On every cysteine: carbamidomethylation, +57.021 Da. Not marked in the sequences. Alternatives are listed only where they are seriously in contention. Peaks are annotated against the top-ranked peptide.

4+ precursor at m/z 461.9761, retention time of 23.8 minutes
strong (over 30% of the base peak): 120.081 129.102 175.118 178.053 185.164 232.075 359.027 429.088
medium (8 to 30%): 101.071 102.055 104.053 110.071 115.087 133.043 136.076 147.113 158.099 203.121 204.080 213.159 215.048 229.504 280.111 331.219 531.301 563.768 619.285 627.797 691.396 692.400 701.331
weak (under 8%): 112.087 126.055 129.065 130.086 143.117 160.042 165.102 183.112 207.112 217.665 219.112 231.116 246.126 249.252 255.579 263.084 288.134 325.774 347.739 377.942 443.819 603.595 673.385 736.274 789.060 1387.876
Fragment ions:
  175.12 y1 +R
  331.22 y2 +R
  531.30 y4 +AE
  563.77 y10^2
  627.80 y11^2 +Q
  701.33 y12^2 +F
  213.16 b2 +LV
  619.29 y11-NH3^2
  185.16 a2
  101.07 imm Q
  102.06 imm E
  110.07 imm H
  112.09 imm R-NH3
  120.08 imm F
  133.04 imm C(cam)
Candidate sequences:
  LVACFQGQHGTDAERR - 90%
Modified residues: only the fixed ones | Elemental formula: C76H121N27O25S | Calculated monoisotopic mass: 1843.8748 Da | Cleavages seen: 7 of 15 | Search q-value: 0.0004 | Taxon: Homo sapiens | Observed mass: 1843.875 Da | Order not shown by the fragments: L1-V2, A3-C4, G7-D12, A13-E14

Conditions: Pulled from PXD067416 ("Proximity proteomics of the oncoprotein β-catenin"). The specimen is from Homo sapiens. Recorded for this sample: strain: HEK293T; material: cells, streptavidin pull-down of biotinylated proteins; treatment: biotin; dose: 500 µM biotin; time: 3 h biotin labelling; medium: DMEM with 10% fetal bovine serum. Peptides were generated by digestion with trypsin. Fragmentation by HCD; spectra measured on LTQ Orbitrap Velos.